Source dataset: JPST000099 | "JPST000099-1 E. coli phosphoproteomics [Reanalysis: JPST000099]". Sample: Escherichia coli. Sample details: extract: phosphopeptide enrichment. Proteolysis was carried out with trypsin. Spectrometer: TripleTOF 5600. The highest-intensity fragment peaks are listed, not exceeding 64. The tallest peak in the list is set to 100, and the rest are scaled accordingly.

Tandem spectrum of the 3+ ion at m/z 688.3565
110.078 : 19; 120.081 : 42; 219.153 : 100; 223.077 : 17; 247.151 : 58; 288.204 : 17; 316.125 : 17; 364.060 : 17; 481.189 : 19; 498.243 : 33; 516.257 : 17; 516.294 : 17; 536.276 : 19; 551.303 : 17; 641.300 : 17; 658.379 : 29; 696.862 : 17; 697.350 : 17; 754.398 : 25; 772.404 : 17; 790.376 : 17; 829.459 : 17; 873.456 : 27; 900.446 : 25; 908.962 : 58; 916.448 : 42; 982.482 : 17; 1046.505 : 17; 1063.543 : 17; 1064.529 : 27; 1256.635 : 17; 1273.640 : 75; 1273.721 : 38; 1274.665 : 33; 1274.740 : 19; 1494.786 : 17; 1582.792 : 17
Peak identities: 120.08 immonium F | 219.15 a2 | 288.20 y2 | 516.29 y4 | 696.86 y13-H2O^2 | 697.35 y13-NH3^2 | 772.40 y7 | 790.38 b7 | 873.46 y16^2 | 900.45 y17-NH3^2 | 908.96 y17^2 | 916.45 y9 | 982.48 y18^2 | 1046.51 y10-NH3 | 1063.54 y10 | 1256.64 y12-NH3 | 1273.64 y12 | 1582.79 y15
Ranking:
#1 VFAYATHPIFSGNAANNLR	90%
Elemental formula: C94H139N27O26 | Calculated monoisotopic mass: 2062.0385 Da | Precursor error: +4.5 ppm | Cleavages seen: 10 of 18 | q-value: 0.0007 | Protein match: Ribose-phosphate pyrophosphokinase (prs, P0A719) | Protein's organism: Escherichia coli | Order not fixed by the main ion series: A5-H7, P8-I9, S11-G12, N13-A15, L18-R19